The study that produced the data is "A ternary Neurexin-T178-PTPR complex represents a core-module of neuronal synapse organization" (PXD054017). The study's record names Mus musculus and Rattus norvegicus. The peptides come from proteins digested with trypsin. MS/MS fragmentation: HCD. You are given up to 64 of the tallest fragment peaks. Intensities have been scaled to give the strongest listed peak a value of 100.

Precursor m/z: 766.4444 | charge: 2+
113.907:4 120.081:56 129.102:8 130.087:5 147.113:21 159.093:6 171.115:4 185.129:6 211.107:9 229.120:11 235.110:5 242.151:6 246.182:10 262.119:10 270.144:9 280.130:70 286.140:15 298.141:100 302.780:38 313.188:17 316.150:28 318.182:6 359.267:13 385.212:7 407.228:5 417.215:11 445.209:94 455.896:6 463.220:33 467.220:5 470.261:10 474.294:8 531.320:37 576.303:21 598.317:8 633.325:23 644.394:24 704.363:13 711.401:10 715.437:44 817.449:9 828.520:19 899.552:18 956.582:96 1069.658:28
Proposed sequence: [Formyl]-LSSFIGAIAIGDLVK
Confidence in the match: highly likely, 90%
PTMs: formylation on the N-terminus
Formula: C71H118N16O21
Precursor mass error: +5.5 ppm
Bond coverage: 13 of 14
Measured neutral mass: 1530.874 Da
Order not fixed by the main ion series: L1-S2
Matched peaks:
- b3-H2O, 298.141
- y10, 956.582
- b4-H2O, 445.209
- imm(F), 120.081
- y7, 715.437
- y5, 531.320
- b4, 463.220
- y11, 1069.658
- b3, 316.150
- y6, 644.394
- b6, 633.325
- y1, 147.113
- b5, 576.303
- y8, 828.520
- y9, 899.552
- GAIA internal, 313.188
- IGD internal, 286.140
- y3, 359.267
- b7, 704.363
- b2, 229.120
- y2, 246.182
- b2-H2O, 211.107
- b8, 817.449
- y4, 474.294
- y1-H2O, 129.102
- GDLV internal, 385.212
- IGA internal, 242.151
- AI internal, 185.129
- FIG internal, 318.182
- y1-NH3, 130.087
- SF internal, 235.110
- IG internal, 171.115